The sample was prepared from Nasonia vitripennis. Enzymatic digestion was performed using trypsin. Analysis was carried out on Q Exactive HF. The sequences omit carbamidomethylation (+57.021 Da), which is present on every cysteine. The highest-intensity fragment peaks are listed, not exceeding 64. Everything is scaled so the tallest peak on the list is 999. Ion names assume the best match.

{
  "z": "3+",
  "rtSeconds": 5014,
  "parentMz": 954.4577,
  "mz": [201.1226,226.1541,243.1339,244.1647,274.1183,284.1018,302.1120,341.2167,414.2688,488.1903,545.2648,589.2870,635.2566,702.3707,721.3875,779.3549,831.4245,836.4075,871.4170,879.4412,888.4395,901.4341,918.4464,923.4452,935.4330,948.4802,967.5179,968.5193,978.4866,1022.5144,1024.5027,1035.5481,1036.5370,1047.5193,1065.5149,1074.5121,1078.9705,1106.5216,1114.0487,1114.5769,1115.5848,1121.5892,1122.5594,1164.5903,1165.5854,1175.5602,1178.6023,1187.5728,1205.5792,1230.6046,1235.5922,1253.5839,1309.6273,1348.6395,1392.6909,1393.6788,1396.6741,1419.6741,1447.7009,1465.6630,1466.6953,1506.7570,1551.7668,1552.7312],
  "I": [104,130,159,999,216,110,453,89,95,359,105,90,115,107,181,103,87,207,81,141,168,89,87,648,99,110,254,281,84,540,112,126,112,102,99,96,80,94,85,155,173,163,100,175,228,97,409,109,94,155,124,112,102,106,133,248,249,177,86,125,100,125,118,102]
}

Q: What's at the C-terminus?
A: Residue: lysine (K).

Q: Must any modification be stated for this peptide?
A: Negative.

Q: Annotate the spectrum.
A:
y2: 244.1647
y4: 414.2688
y7: 721.3875
y8: 836.4075
y9: 923.4452
y10: 1022.5144
y11: 1121.5892
y12: 1178.6023
y13: 1309.6273
y14: 1396.6741
y22^2: 1114.0487
y23^2: 1187.5728
b2: 302.1120
b3: 488.1903
b4: 635.2566
b12: 1465.6630
b13: 1552.7312
y2-H2O: 226.1541
b2-H2O: 284.1018
b12-H2O: 1447.7009
a2: 274.1183
int. PGQYV: 545.2648

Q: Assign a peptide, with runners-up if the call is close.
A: {"DWWFGTKPGQYVSMGVVSDGSYGIPK": 0.99}
Another precursor seems to contribute: SLECPFTWGIDEDLAR/2 at m/z 954.94, with b2 201.1226, y8 888.4395, y9 1074.5121, y10 1175.5602, y12 1419.6741